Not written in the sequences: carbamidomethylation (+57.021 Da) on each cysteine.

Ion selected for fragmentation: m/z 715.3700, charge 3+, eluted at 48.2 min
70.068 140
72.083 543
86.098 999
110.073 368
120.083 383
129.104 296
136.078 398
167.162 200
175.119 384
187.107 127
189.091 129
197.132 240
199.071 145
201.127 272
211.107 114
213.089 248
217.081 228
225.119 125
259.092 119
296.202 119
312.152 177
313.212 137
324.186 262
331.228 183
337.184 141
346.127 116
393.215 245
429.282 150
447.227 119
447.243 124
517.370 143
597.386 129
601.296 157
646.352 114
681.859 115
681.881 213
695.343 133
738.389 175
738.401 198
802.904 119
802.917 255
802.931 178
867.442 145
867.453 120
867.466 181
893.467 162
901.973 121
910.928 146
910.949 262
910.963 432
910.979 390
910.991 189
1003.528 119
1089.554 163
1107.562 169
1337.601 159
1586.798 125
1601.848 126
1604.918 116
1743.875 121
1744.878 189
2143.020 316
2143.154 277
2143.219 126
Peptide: (-17.03)-QIVSEELAAIVDKFGDDRR
Conf.: high
Not ruled out: none in contention
Calculated monoisotopic mass: 2143.0909 Da
Precursor mass error: -1.3 ppm
Bond coverage: 10 of 18
From protein: DNA gyrase subunit A (gyrA, A0ABM9GZY8)
Location: 489-507
Taxon: Streptomyces globisporus
Fragment assignments:
ion	m/z
immonium L/I	86.098
immonium V	72.083
y16(2+)	910.963
y1	175.119
immonium F	120.083
b3	324.186
y14(2+)	802.917
b4-18	393.215
a2	197.132
SE internal	217.081
y13(2+)	738.401
y9	1107.562
y9-18	1089.554
y7	893.467
SE-18 internal	199.071
y15(2+)	867.442
VS internal	187.107
b2	225.119
y14-18	1586.798
y16-18(2+)	901.973
EE internal	259.092
a3	296.202
y7(2+)	447.227
SEE internal	346.127
y12(2+)	681.859
y11(2+)	646.352

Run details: The sample material stems from Streptomyces globisporus. Mycelium sonicated in ammonium bicarbonate, TCA/acetone precipitation, DTT reduction, iodoacetamide alkylation, trypsin/LysC digestion; microflow C18 LC (90 min gradient) on a TripleTOF 5600, positive ESI, data-dependent acquisition. Sample conditions: material: mycelium; setting: rhizosphere isolate of wild medicinal plants; medium: ISP-4 broth; time: 3 days growth; extract: intracellular proteins, tryptic digest. The peptides come from proteins digested with trypsin. Spectra were acquired on TripleTOF 5600.